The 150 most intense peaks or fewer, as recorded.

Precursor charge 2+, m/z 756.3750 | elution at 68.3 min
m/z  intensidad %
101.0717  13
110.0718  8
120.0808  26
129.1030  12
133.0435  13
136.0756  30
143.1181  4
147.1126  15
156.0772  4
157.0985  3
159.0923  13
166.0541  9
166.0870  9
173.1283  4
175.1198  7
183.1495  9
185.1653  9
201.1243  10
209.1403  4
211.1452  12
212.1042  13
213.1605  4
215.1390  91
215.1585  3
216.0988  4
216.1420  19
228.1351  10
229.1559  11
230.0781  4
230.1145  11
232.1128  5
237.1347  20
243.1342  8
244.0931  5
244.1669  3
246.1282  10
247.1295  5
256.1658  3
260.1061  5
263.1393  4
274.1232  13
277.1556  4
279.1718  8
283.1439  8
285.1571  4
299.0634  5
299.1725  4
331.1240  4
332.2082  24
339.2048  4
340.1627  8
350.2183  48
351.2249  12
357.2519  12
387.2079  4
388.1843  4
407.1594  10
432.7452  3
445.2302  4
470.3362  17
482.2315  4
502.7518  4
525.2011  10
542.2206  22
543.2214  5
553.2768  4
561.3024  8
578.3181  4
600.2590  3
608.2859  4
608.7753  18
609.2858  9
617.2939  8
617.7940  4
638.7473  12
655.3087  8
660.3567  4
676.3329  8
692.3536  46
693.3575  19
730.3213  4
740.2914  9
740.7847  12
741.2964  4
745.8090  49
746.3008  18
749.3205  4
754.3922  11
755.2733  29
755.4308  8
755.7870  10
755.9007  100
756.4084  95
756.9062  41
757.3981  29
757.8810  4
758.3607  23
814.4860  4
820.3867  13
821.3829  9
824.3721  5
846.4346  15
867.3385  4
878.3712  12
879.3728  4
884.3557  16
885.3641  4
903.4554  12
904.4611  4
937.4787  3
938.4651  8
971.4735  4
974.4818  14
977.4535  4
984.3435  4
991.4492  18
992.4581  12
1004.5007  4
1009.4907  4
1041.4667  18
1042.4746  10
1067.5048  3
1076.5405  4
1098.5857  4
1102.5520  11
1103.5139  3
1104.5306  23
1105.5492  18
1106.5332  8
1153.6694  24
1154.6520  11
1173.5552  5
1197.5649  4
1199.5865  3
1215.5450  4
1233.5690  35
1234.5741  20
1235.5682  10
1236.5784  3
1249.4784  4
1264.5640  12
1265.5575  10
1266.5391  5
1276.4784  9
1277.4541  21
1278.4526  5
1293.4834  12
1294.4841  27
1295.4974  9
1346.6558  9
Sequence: HVIPMNPNTNDLF
Estimated probability: 0.99
Elemental formula: C67H102N18O20S | Calculated mass: 1510.7238 Da | Mass error: +7.7 ppm | Explained intensity: 24% | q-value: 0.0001 | Protein match: Plastin-2 (LCP1, P13796) | Residues: 142-154 | Protein's organism: Homo sapiens | Observed mass: 1510.735 Da | Specificity: one end was not made by the enzyme
Explained peaks:
110.0718: H immonium
120.0808: F immonium
166.0870: y1
209.1403: a2
237.1347: b2
279.1718: y2
331.1240: int(TND)
332.2082: b3-H2O
350.2183: b3
351.2249: b3 M+1
502.7518: b9++
542.2206: int(PNTND)
543.2214: int(PNTND) M+1
578.3181: b5
608.2859: b11-H2O++
608.7753: b11-NH3++
609.2858: y5
617.2939: b11++
617.7940: b11++ M+1
655.3087: int(PNTNDL)
692.3536: b6
693.3575: b6 M+1
820.3867: y7
821.3829: y7 M+1
903.4554: b8
904.4611: b8 M+1
1004.5007: b9
1215.5450: b11-H2O
1233.5690: b11
1234.5741: b11 M+1
1235.5682: b11 M+2
1236.5784: b11 M+3
1346.6558: b12

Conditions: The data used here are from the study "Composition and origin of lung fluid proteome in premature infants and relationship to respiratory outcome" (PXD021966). The sample is from Homo sapiens. Sample details: material: tracheal aspirate; clinical group: intubated premature infant with lung injury. Cleavage enzyme: trypsin. The instrument in this experiment was Q Exactive; ions were fragmented by HCD.